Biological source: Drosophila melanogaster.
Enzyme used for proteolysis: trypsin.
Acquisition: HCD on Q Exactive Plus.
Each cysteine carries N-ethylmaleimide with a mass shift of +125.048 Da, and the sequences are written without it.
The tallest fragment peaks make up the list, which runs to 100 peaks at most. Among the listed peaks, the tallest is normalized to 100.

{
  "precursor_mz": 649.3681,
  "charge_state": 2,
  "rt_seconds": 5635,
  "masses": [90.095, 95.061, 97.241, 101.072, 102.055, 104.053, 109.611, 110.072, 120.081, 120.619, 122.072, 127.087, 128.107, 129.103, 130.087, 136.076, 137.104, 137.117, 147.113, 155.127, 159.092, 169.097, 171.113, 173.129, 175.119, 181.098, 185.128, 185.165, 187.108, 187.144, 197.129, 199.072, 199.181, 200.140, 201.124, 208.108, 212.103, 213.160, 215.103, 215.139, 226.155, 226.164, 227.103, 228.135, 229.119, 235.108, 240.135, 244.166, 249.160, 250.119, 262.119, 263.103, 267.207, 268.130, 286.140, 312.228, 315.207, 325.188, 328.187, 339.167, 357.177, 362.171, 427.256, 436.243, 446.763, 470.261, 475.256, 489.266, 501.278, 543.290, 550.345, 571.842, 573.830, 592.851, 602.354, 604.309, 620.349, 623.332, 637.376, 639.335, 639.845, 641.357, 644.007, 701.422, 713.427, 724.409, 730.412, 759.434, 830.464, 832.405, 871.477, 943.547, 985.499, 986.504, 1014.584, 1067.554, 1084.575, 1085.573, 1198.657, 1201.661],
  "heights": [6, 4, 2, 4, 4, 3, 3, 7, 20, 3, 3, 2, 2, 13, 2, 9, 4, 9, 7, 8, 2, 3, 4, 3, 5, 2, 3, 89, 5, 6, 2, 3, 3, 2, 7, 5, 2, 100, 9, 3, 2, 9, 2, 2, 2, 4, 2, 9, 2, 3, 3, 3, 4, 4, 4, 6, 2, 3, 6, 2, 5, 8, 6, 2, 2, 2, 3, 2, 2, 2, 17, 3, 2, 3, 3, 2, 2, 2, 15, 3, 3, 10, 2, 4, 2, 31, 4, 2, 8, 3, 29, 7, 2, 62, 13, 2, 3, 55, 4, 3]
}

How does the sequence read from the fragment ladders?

The precursor's neutral mass is 1296.722 Da, given m/z 649.3681 and charge 2+.

y series (read from the C-terminus; start 19.018, water plus a proton):
y1 155.127: +136.109 = K(+8.01)
y2 226.164: +71.037 = A
y 550.345: +324.181 = a gap that this step does not resolve
y 637.376: +87.031 = S
y 724.409: +87.033 = S
y 871.477: +147.068 = F
y 986.504: +115.027 = D
y 1085.573: +99.069 = V
y 1198.657: +113.084 = L/I
Last y ion to whole peptide (MH+): 99.07 = V

b ions in order from the N-terminus, measured from a proton (1.007):
b2 213.160: +212.153 = a gap that could be L/I + V
b3 312.228: +99.068 = V
b4 427.256: +115.028 = D

Reading, N- to C-terminus: VLVDFSS(324.181 Da)AK(+8.01) (unresolved stretches are given as masses). Read L as L or I.

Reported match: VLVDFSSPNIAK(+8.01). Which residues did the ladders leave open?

The gap of 324.181 is PNI, calculated 324.180.
Total: 1296.717 Da calculated, 1296.722 Da from the precursor.

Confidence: very high
Peak annotations: 120.08 (imm. F), 137.12 (y1-H2O), 155.13 (y1), 185.13 (internal-IA), 185.17 (a2), 187.11 (internal-VD-CO), 200.14 (internal-NI-CO), 212.10 (internal-PN), 213.16 (b2), 215.10 (internal-VD), 226.16 (y2), 228.14 (internal-NI), 235.11 (internal-FS), 263.10 (internal-DF), 312.23 (b3), 325.19 (internal-PNI), 328.19 (internal-LVD), 362.17 (internal-VDF), 427.26 (b4), 436.24 (y8 2+), 475.26 (internal-LVDF), 543.29 (y10 2+), 550.35 (y5), 620.35 (y6-NH3), 637.38 (y6), 724.41 (y7), 871.48 (y8), 986.50 (y9), 1067.55 (y10-H2O), 1085.57 (y10), 1198.66 (y11)